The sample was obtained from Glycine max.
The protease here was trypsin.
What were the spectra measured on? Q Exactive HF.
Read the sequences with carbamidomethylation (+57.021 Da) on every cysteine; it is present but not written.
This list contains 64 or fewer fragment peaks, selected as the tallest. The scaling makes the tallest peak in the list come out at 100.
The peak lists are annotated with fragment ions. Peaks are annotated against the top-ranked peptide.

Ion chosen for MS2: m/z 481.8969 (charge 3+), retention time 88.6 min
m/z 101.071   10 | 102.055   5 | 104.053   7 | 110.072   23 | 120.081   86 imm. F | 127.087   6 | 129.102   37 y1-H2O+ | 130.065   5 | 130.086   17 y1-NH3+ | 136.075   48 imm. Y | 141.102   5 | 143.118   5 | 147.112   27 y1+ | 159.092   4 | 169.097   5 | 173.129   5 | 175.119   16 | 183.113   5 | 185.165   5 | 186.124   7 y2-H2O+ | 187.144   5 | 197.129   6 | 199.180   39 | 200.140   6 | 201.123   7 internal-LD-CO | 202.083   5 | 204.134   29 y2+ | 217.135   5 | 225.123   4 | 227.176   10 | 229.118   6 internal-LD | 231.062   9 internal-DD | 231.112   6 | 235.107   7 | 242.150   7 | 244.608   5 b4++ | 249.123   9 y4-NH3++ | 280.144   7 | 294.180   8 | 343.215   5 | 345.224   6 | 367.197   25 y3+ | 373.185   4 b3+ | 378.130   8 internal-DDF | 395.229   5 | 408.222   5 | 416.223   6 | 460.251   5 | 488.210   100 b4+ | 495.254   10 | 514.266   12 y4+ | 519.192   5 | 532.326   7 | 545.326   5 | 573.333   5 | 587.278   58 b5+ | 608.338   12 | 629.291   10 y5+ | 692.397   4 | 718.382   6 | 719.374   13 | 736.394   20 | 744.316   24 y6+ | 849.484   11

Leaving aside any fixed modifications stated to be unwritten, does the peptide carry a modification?
No modification to report.

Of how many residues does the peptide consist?
Residues: 12.

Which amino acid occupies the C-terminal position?
Residue: lysine (K).

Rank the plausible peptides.
TRDDVLDDFYGK (almost certain, 99%)
Likely interfering peptide: ILQLSNFK, 2+, precursor 481.79. Ions: 227.176: b2+, 294.180: y2+, 408.222: y3+, 495.254: y4+, 608.338: y5+, 736.394: y6+, 849.484: y7+